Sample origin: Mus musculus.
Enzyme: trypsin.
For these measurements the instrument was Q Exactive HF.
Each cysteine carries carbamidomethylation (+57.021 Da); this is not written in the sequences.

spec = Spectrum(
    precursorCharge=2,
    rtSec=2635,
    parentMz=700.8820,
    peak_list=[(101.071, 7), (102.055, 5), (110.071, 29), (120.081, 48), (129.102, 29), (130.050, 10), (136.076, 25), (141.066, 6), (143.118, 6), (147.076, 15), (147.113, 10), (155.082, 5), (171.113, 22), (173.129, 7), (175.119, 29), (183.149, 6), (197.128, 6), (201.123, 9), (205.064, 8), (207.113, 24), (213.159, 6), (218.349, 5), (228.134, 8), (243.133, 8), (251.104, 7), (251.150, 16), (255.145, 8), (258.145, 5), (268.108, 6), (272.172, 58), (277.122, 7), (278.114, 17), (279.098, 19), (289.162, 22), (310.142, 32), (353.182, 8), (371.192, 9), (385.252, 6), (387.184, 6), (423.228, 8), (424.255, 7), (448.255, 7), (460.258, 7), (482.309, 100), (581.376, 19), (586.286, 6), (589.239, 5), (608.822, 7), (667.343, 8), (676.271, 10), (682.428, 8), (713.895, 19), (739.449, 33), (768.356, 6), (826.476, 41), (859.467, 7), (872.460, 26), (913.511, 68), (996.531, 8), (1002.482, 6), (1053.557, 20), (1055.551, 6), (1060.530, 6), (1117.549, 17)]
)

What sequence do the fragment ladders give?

From precursor m/z 700.8820 and charge 2+, the neutral mass comes to 1399.749 Da.

y series (read from the C-terminus; start 19.018, water plus a proton):
y1 175.119: +156.101 = R
y2 272.172: +97.053 = P
y3 385.252: +113.080 = L/I
y4 482.309: +97.057 = P
y5 581.376: +99.067 = V
y6 682.428: +101.052 = T
y7 739.449: +57.021 = G
y8 826.476: +87.027 = S
y9 913.511: +87.035 = S
From the final y ion to the whole peptide (MH+): 487.25 = residues not identified by this step

Putting the steps together: [487.25 Da]SSGTVPLPR. This is not a full sequence. L is written for L/I.

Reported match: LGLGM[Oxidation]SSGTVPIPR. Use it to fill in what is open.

The gap of 487.25 is LGLGM[Oxidation], calculated 487.246.
Whole peptide: calculated 1399.749 Da, measured 1399.749.

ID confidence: 99%
Labelled peaks:
mz,ion
143.118,a2
171.113,b2
173.129,internal TV-CO
175.119,y1
197.128,internal VP
201.123,internal TV
205.064,internal GM[Oxidation]
228.134,internal GLG
255.145,y2-NH3
258.145,internal GTV
272.172,y2
385.252,y3
424.255,b5-CH4SO
448.255,y9-H2O^2
482.309,y4
581.376,y5
682.428,y6
739.449,y7
826.476,y8
913.511,y9